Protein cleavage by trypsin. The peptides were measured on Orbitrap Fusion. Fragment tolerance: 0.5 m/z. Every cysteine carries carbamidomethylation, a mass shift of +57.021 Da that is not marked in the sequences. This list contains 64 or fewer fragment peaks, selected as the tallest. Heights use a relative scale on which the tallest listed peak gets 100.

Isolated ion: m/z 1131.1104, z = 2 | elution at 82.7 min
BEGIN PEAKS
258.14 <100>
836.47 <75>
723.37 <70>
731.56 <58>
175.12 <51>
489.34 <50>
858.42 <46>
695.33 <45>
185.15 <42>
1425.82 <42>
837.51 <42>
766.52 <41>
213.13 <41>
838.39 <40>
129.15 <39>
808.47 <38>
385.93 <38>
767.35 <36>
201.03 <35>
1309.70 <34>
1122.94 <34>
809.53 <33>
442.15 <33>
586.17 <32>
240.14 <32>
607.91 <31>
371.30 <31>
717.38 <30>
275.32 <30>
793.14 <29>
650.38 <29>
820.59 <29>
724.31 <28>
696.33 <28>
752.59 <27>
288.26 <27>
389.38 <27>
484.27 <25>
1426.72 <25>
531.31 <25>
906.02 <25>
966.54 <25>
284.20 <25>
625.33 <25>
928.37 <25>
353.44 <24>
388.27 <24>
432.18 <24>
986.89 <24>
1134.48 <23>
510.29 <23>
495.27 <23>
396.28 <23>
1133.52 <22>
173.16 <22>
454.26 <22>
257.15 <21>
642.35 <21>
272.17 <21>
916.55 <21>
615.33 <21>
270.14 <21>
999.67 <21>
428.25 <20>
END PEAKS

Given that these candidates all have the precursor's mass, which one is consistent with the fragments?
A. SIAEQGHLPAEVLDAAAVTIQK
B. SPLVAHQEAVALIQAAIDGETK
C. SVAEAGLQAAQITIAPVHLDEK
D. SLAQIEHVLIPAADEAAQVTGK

Selected: A, SIAEQGHLPAEVLDAAAVTIQK.

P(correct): 99%
Peak annotations: 275.32 [y2], 388.27 [y3], 489.34 [y4], 916.55 [y9], 1425.82 [y14], 201.03 [b2], 272.17 [b3], 586.17 [b6], 723.37 [b7], 836.47 [b8], 1133.52 [b11], 766.52 [b15++], 129.15 [y1-H2O], 257.15 [y2-H2O], 258.14 [y2-NH3], 642.35 [y6-NH3], 173.16 [a2], 695.33 [a7], 808.47 [a8], 1122.94 [parent-NH3++], 724.31 [b7 13C], 837.51 [b8 13C], 1426.72 [y14 13C]